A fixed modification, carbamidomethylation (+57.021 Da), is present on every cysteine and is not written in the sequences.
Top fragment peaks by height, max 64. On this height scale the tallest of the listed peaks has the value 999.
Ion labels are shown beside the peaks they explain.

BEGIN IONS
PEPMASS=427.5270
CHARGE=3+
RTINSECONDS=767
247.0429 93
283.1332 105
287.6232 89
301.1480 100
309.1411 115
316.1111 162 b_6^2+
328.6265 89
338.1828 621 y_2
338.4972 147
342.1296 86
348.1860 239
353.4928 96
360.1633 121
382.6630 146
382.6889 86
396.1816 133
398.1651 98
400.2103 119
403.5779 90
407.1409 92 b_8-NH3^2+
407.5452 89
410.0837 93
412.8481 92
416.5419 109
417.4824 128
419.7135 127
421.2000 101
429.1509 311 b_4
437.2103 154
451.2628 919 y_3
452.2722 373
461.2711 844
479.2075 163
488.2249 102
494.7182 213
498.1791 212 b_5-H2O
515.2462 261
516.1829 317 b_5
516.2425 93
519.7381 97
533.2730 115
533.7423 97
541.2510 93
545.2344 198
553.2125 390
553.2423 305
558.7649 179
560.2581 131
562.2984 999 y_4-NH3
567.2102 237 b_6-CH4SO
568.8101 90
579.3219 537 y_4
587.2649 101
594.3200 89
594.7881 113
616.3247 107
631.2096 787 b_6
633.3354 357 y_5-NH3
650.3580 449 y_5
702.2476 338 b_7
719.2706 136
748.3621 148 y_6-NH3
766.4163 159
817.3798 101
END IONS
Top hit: GHSM(ox)SDAQLYR
Posterior probability: 0.99
PTMs: oxidation on M4; Precursor mass error: -1.8 ppm; Measured neutral mass: 1279.559 Da; Residues whose order the peaks leave open: G1-M4, Y10-R11

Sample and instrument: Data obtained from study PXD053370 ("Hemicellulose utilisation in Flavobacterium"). The sample was obtained from Flavobacterium sp. F52. Cultures harvested at mid-late growth, lysed by boiling in LDS buffer, single SDS-PAGE gel band excised, reduced/alkylated, trypsin digested; nanoLC-ESI-MS/MS on Orbitrap Fusion, 60 min gradient, 25 cm column; MaxQuant LFQ. The sample: material: whole cells; medium: minimal A medium with glucose. Peptides were produced with trypsin as the protease. Measurements were performed with Orbitrap Fusion as the instrument.